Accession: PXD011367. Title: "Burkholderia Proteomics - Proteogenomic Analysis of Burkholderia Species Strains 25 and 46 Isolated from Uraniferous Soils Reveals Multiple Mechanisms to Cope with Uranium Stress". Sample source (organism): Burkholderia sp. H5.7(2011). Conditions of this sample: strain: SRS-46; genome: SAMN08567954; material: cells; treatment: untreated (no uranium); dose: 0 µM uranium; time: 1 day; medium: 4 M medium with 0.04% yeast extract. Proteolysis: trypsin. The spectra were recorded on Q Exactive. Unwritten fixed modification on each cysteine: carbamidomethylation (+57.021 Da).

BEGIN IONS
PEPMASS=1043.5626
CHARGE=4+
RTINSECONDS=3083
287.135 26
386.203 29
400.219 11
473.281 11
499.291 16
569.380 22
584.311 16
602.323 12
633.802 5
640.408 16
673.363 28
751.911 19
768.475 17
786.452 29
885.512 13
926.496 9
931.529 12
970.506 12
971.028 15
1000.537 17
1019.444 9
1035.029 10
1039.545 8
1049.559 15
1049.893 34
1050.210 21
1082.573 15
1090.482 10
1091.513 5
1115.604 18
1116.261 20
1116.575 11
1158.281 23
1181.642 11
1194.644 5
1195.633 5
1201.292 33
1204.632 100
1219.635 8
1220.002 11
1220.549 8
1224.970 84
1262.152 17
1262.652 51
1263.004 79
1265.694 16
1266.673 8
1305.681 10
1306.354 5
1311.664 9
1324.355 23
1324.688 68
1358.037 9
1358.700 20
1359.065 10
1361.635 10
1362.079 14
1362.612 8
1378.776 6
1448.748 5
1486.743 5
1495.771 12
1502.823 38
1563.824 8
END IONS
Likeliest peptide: VTGQIAEQVVRPTGLVDPEIEVRPASSQVDDVLAEINAR
How sure: 0.99
Other possibilities: n/a
Modifications: none
Molecular formula: C179H300N52O62
Theoretical neutral mass: 4170.1921 Da
Intensity explained: 64%
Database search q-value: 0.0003
Neutral mass: 4170.221 Da
Peak identities:
y4	473.281
y5	602.323
y6	673.363
y7	786.452
y8	885.512
y9	1000.537
y18++	970.506
y19++	1035.029
y22++	1204.632
y23++	1262.152
y24++	1311.664
y28++	1495.771
y29+++	1049.559
y30+++	1082.573
y31+++	1115.604
y32+++	1158.281
y33+++	1201.292
y34+++	1224.970
y35+++	1262.652
y37+++	1324.355
y38+++	1358.037
b4	386.203
b5	499.291
b9	926.496
b11	1181.642
b21++	1116.575
y5-H2O	584.311
y12-H2O	1324.688
y22-H2O++	1195.633
y28-H2O++	1486.743
internal TGQ	287.135
internal TGQI	400.219
y29+++ isotope	1049.893